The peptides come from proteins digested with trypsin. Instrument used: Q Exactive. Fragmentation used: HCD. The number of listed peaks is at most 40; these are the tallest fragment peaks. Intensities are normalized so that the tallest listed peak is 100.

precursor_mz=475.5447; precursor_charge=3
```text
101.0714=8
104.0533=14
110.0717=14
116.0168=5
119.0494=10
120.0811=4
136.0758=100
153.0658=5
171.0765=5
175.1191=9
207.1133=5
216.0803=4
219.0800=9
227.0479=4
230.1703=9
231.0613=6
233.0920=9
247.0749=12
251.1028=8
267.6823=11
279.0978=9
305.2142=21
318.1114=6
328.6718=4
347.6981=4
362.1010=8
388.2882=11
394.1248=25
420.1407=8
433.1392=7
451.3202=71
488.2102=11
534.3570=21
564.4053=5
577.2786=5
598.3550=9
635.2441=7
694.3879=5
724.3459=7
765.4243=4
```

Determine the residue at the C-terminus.
Lysine, i.e. K.

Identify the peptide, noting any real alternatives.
{"YDDMAAC(cam)M(ox)K(tmtpro)": 0.95}

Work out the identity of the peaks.
451.32: y1+ +K(tmtpro)
598.36: y2+ +M(ox)
279.10: b2+ +YD
394.12: b3+ +D
534.36: y2-CH4SO+
694.39: y3-CH4SO+
765.42: y4-CH4SO+
251.10: a2+
219.08: internal DM-CO
231.06: internal DD
247.07: internal DM
318.11: internal DMA
362.10: internal DDM
433.14: internal DDMA
104.05: imm. M
136.08: imm. Y
305.21: cleaved tag

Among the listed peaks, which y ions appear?
y1 and y2.

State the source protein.
14-3-3 protein zeta/delta (YWHAZ, P63104), residues 19 to 27.

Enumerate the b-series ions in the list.
b2 and b3.